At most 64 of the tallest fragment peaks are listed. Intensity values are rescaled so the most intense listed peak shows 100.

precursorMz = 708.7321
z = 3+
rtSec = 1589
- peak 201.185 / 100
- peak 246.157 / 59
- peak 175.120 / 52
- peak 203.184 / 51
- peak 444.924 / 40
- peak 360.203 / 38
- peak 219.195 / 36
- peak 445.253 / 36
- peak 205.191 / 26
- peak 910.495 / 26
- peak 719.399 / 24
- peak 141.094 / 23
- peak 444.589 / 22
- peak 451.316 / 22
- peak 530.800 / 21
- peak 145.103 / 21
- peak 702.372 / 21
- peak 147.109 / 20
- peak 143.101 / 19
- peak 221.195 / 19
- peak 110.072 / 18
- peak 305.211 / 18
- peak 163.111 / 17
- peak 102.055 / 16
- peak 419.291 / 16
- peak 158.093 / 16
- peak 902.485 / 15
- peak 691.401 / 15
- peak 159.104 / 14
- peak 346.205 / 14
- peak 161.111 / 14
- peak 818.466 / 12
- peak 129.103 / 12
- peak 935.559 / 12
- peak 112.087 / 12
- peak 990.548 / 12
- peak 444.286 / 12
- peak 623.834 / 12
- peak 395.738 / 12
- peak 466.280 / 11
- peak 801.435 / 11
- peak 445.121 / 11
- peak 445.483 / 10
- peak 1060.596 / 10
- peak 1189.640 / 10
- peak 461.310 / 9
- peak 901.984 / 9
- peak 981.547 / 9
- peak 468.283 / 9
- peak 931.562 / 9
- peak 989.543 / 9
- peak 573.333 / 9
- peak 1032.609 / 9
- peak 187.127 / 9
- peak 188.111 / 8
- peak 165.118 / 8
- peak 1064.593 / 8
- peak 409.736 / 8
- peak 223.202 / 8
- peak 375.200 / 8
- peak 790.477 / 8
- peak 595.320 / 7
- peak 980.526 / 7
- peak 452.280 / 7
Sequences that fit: {"[iTRAQ8plex]-REEVLEEGAK[iTRAQ8plex]EAR": "99%"}
PTMs: an iTRAQ 8-plex tag on the N-terminus and an iTRAQ 8-plex tag on K10; Calculated mass: 2123.1796 Da; Intensity explained: 39%; Bonds covered: 10 of 12
Explained peaks:
- 102.055: Imm-E
- 112.087: Imm-R-NH3
- 158.093: y1-NH3
- 175.120: y1
- 246.157: y2
- 305.211: cleaved tag
- 360.203: b3++
- 375.200: y3
- 395.738: y4-NH3++
- 409.736: b4++
- 461.310: b1
- 466.280: b5++
- 468.283: y6++
- 530.800: b6++
- 573.333: b2-NH3
- 595.320: b7++
- 623.834: b8++
- 691.401: a3
- 702.372: b3-NH3
- 719.399: b3
- 790.477: y4-NH3
- 801.435: b4-NH3
- 818.466: b4
- 935.559: y6
- 1032.609: a6
- 1060.596: b6
- 1064.593: y7
- 1189.640: b7

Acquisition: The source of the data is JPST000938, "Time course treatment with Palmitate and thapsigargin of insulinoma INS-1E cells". Derived from Rattus rattus. Rat INS-1E insulinoma cells were treated with palmitate or thapsigargin over a time course (0, 4, 16, 24 h) in biological duplicate, each set labelled with iTRAQ 8-plex. The study maps the beta-cell proteome response to lipotoxicity and ER stress. Sample details: material: INS-1E insulinoma cells; strain: INS-1E. The digestion used trypsin. Spectra were recorded on LTQ Orbitrap Velos using HCD fragmentation.